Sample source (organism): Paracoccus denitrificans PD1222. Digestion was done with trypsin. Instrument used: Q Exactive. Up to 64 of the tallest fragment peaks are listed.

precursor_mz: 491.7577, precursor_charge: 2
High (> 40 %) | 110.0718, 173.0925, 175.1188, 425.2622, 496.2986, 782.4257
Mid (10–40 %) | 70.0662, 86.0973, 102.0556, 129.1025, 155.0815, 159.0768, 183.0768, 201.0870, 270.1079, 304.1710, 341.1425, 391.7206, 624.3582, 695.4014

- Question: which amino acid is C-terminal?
  Arginine (R).

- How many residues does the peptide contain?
  Residues: 9.

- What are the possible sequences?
  1. EASAQAHLR (very strong)

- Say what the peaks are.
  175.1188 y1
425.2622 y3
496.2986 y4
624.3582 y5
695.4014 y6
782.4257 y7
391.7206 y7++
201.0870 b2
304.1710 y5-NH3++
183.0768 b2-H2O
270.1079 b3-H2O
341.1425 b4-H2O
102.0556 a1
173.0925 a2
159.0768 internal AS
86.0973 imm. L/I
110.0718 imm. H

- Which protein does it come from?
  Response regulator receiver protein (Pden_2822, A1B5W2), residues 82 to 90.

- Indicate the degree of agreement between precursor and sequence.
  That is an error of +1.7 ppm, since the calculated m/z is 491.7569.

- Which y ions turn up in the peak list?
  y1, y3, y4, y5, y6 and y7.